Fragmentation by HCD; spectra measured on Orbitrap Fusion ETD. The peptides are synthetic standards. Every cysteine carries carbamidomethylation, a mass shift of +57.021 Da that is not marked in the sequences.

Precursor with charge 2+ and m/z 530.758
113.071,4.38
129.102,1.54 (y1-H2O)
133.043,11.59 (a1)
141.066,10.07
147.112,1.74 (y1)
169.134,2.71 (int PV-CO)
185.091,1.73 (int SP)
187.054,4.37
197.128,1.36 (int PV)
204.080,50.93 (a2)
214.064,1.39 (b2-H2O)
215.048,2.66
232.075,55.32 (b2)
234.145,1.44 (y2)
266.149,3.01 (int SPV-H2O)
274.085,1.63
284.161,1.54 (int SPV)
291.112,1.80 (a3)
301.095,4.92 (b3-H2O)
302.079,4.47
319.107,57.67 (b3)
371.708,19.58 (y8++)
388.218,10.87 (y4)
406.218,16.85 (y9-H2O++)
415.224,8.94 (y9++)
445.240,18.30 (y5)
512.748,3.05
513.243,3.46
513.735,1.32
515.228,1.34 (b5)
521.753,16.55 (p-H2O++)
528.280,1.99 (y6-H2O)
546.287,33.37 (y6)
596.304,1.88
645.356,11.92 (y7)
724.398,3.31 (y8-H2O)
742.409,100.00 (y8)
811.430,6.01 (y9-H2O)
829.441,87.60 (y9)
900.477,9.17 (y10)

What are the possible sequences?
CASPVTGPGSK (confident, 99%)

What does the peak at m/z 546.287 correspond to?
The peak at m/z 546.287 is y6: the last 6 residues (TGPGSK), charge 1+.

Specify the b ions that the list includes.
b2, b3 and b5.

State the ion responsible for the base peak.
What appears at m/z 742.409 is y8, namely the last 8 residues (PVTGPGSK), charge 1+.